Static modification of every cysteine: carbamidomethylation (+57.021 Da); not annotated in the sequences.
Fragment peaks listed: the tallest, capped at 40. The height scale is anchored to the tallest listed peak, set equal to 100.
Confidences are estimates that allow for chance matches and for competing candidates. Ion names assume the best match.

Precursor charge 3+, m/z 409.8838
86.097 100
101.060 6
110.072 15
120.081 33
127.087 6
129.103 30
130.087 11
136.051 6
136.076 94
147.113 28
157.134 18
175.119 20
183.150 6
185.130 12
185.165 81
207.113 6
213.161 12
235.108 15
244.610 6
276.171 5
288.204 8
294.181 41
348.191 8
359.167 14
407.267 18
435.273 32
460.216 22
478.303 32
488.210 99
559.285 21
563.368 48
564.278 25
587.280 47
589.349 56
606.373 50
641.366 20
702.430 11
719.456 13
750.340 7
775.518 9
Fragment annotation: 147.11 y1, 294.18 y2, 407.27 y3, 478.30 y4, 641.37 y5, 359.17 b3, 488.21 b4, 244.61 b4^2, 587.28 b5, 750.34 b6, 129.10 y1-H2O, 130.09 y1-NH3, 276.17 y2-H2O, 460.22 a4, 559.29 a5, 157.13 int AL-CO, 185.13 int AL, 207.11 int YA-CO, 235.11 int YA, 348.19 int YAL, 86.10 imm L/I, 120.08 imm F, 136.08 imm Y
Best candidate: SRDEVYALFK [0.99]
Protein match: DegT/DnrJ/EryC1/StrS family aminotransferase (HWQ14_13490, A0A7H8UGA0)
Location: 293-302
Species: Enterobacter cloacae

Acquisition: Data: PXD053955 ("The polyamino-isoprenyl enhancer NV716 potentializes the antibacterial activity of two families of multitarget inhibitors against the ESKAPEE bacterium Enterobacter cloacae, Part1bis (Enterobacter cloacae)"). Sample: Enterobacter cloacae. Sample details: strain: ATCC 23355; material: cell lysate; extract: streptavidin enrichment of click-labelled proteins. The digest was prepared with trypsin. The instrument used was Q Exactive Plus. The peak lists were processed by MaxQuant, which moves fragments of known charge to their 1+ m/z.